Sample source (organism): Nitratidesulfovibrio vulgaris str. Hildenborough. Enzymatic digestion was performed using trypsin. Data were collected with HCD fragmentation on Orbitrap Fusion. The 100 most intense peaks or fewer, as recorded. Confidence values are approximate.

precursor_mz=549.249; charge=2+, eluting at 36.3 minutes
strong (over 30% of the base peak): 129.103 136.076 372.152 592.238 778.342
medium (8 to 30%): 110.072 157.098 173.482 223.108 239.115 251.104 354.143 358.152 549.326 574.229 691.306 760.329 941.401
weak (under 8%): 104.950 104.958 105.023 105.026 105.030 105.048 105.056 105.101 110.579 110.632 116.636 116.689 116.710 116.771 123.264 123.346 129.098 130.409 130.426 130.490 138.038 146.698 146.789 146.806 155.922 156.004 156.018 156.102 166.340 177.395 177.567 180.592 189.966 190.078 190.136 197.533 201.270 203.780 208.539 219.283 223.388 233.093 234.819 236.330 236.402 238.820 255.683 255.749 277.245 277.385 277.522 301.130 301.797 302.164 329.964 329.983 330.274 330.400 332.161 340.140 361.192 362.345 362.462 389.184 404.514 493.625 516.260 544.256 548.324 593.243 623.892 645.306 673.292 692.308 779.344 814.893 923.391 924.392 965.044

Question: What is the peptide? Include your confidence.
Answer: GVYSVGYHTD
Probability correct: 0.99

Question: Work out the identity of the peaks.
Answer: [(372.152, "y3"), (592.238, "y5"), (691.306, "y6"), (778.342, "y7"), (941.401, "y8"), (157.098, "b2"), (354.143, "y3-H2O"), (574.229, "y5-H2O"), (673.292, "y6-H2O"), (760.329, "y7-H2O"), (923.391, "y8-H2O"), (389.184, "b4-H2O"), (129.103, "a2"), (223.108, "internal YS-CO"), (233.093, "internal YS-H2O"), (239.115, "internal HT"), (251.104, "internal YS"), (301.130, "internal YH"), (358.152, "internal GYH"), (110.072, "imm H"), (136.076, "imm Y"), (593.243, "y5 13C"), (692.308, "y6 13C"), (779.344, "y7 13C"), (924.392, "y8-H2O 13C")]